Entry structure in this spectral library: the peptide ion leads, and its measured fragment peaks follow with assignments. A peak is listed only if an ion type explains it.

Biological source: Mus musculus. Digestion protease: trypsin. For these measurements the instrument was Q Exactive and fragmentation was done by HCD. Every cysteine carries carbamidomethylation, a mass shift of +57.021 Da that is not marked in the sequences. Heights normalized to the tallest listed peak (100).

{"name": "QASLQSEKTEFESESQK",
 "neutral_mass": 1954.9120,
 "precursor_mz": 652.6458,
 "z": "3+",
 "peakList": [[147.113,16,"y(1)"],[172.108,13,"a(2)"],[173.129,15,"int SL-CO"],[182.093,8,"b(2)-H2O"],[183.077,6,"b(2)-NH3"],[200.103,10,"b(2)"],[201.124,7,"int SL"],[216.098,5,"int QS"],[217.083,7,"int SE"],[231.098,6,"int TE"],[258.145,6,"y(2)-NH3"],[269.124,6,"b(3)-H2O"],[270.109,5,"b(3)-NH3"],[329.184,5,"int SLQ"],[362.205,16,"y(3)"],[382.210,5,"b(4)-H2O"],[383.193,11,"b(4)-NH3"],[510.269,7,"b(5)-H2O"],[511.254,5,"b(5)-NH3"],[578.280,25,"y(5)"],[606.791,14,"y(10)(2+)"],[646.643,100,"prec-H2O(3+)"],[705.826,7,"y(12)-H2O(2+)"],[707.321,22,"y(6)"],[714.830,33,"y(12)(2+)"],[726.342,12,"b(7)-H2O"],[769.856,16,"y(13)-H2O(2+)"],[770.349,30,"y(13)-NH3(2+)"],[778.859,22,"y(13)(2+)"],[835.396,8,"y(14)(2+)"],[854.394,36,"y(7)"],[855.417,22,"b(8)-NH3"],[878.917,40,"y(15)(2+)"],[914.435,8,"y(16)(2+)"],[983.434,15,"y(8)"],[1084.482,27,"y(9)"]]}
Probability correct: 99%

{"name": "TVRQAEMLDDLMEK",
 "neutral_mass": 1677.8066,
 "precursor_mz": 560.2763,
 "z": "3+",
 "peakList": [[229.119,8,"int LD"],[245.132,7,"int ML"],[258.145,13,"y(2)-H2O"],[261.091,5,"int EM"],[276.156,16,"y(2)"],[334.180,5,"b(6)-H2O(2+)"],[343.186,10,"b(6)(2+)"],[344.146,19,"int LDD"],[357.224,7,"b(3)"],[360.159,4,"int MLD"],[407.196,19,"y(3)"],[475.188,8,"int MLDD"],[485.251,9,"int RQAE"],[520.281,18,"y(4)"],[528.326,6,"a(5)"],[556.321,20,"b(5)"],[635.307,25,"y(5)"],[657.368,11,"a(6)"],[685.364,100,"b(6)"],[739.853,13,"y(12)(2+)"],[750.334,80,"y(6)"],[788.411,8,"a(7)"],[798.393,4,"b(7)-H2O"],[816.404,62,"b(7)"],[863.419,47,"y(7)"],[994.461,21,"y(8)"],[1159.543,4,"b(10)"]]}
Probability correct: 99%

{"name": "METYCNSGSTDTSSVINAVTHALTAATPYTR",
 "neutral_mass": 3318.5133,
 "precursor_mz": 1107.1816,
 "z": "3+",
 "peakList": [[261.091,36,"b(2)"],[344.129,27,"b(3)-H2O"],[362.141,38,"b(3)"],[507.194,27,"b(4)-H2O"],[536.284,41,"y(4)"],[601.324,18,"y(11)(2+)"],[637.339,17,"y(5)"],[667.225,9,"b(5)-H2O"],[708.377,19,"y(6)"],[779.415,23,"y(7)"],[793.928,17,"y(15)(2+)"],[850.472,23,"y(16)(2+)"],[880.457,41,"y(8)"],[943.520,14,"y(18)(2+)"],[993.536,33,"y(9)"],[1037.558,27,"y(20)(2+)"],[1064.582,29,"y(10)"],[1095.053,25,"y(21)(2+)"],[1145.591,40,"y(22)(2+)"],[1189.104,48,"y(23)(2+)"],[1201.631,23,"y(11)"],[1208.611,12,"y(24)-H2O(2+)"],[1217.622,100,"y(24)(2+)"],[1261.145,71,"y(25)(2+)"],[1302.681,41,"y(12)"],[1309.646,26,"y(26)-NH3(2+)"],[1318.157,86,"y(26)(2+)"],[1389.655,27,"y(27)-NH3(2+)"],[1398.176,73,"y(27)(2+)"],[1401.755,21,"y(13)"],[1479.712,8,"y(28)(2+)"],[1480.209,27,"y(28)(2+)+i"],[1586.848,20,"y(15)"]]}
Probability correct: 99%

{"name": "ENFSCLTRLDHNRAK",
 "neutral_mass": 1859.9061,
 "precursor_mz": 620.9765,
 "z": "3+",
 "peakList": [[129.103,24,"y(1)-H2O"],[130.087,7,"y(1)-NH3"],[147.113,15,"y(1)"],[200.140,23,"y(2)-H2O"],[216.099,5,"a(2)"],[226.083,27,"b(2)-H2O"],[244.093,24,"b(2)"],[313.181,21,"y(5)(2+)"],[373.151,10,"b(3)-H2O"],[460.182,6,"b(4)-H2O"],[488.296,8,"y(4)"],[505.288,6,"y(8)(2+)"],[539.950,7,"y(13)(3+)"],[540.285,10,"y(13)(3+)+i"],[555.813,23,"y(9)(2+)"],[612.355,29,"y(10)(2+)"],[614.975,56,"prec-H2O(3+)"],[615.307,71,"prec-NH3(3+)"],[625.355,25,"y(5)"],[683.859,12,"y(11)-NH3(2+)"],[692.369,46,"y(11)(2+)"],[726.878,8,"y(12)-H2O(2+)"],[727.378,13,"y(12)-NH3(2+)"],[735.885,100,"y(12)(2+)"],[800.414,5,"y(13)-H2O(2+)"],[800.912,11,"y(13)-NH3(2+)"],[809.420,72,"y(13)(2+)"],[866.439,10,"y(14)(2+)"]]}
Probability correct: 99%

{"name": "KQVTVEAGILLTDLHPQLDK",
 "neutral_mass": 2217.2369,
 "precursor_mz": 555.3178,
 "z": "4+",
 "peakList": [[173.129,14,"int VT-CO"],[183.114,7,"int VT-H2O"],[187.145,15,"int LT-CO"],[199.181,38,"int IL-CO"],[201.123,11,"int VT"],[215.140,8,"int LT"],[226.119,10,"int PQ"],[227.176,20,"int IL"],[242.150,8,"int QL"],[251.151,8,"int LH"],[262.141,14,"y(2)"],[284.197,9,"int GIL"],[312.154,7,"int TVE-H2O"],[330.168,15,"int TVE"],[339.204,6,"b(3)-NH3"],[343.198,9,"b(6)(2+)"],[356.233,9,"b(3)"],[366.179,6,"int DLH"],[369.202,6,"y(6)(2+)"],[375.224,11,"y(3)"],[378.716,7,"b(7)(2+)"],[425.744,15,"y(7)(2+)"],[439.267,7,"b(4)-H2O"],[443.252,7,"int LLTD"],[454.231,8,"int PQLD"],[457.280,11,"b(4)"],[483.257,13,"y(8)(2+)"],[524.776,5,"y(9)-H2O(2+)"],[533.782,77,"y(9)(2+)"],[538.338,7,"b(5)-H2O"],[581.319,15,"y(10)-H2O(2+)"],[590.324,76,"y(10)(2+)"],[600.337,100,"y(5)"],[637.859,9,"y(11)-H2O(2+)"],[646.866,55,"y(11)(2+)"],[667.381,7,"b(6)-H2O"],[685.391,37,"b(6)"],[719.385,10,"y(6)-H2O"],[731.919,7,"y(13)(2+)"],[737.394,27,"y(6)"],[756.430,7,"b(7)"],[795.436,13,"b(8)-H2O"],[813.448,84,"b(8)"],[850.483,16,"y(7)"],[908.518,6,"b(9)-H2O"],[926.532,41,"b(9)"],[965.507,22,"y(8)"],[1039.619,8,"b(10)"],[1066.556,43,"y(9)"],[1179.642,12,"y(10)"]]}
Probability correct: 99%